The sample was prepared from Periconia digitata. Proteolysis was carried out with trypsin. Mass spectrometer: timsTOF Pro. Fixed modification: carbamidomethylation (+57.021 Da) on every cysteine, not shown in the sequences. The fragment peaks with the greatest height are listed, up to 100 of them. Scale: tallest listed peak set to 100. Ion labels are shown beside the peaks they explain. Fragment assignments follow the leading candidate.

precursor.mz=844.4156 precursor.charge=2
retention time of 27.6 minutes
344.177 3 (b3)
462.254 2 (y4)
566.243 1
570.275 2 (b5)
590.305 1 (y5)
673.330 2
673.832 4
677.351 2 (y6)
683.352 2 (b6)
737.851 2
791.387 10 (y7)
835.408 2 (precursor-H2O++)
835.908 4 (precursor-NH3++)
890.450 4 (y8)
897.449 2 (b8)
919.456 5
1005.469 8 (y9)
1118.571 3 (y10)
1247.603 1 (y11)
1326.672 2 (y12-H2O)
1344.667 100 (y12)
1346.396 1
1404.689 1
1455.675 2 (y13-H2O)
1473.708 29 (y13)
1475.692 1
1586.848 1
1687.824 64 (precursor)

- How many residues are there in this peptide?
  A total of 15 residues.

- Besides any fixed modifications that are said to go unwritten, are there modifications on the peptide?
  No modification to report.

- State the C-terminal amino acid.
  K, that is, lysine.

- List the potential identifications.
  TLEPELDVNSQDSIK
P(correct): 99%

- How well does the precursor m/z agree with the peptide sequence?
  Against the calculated m/z of 844.4229, the error is -8.6 ppm.

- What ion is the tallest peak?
  The m/z 1344.667 peak is y12, meaning the last 12 residues (PELDVNSQDSIK), charge 1+.

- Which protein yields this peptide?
  Mannan endo-1,6-alpha-mannosidase (PDIGIT_LOCUS5056, A0A9W4UCZ5), residues 23 to 37.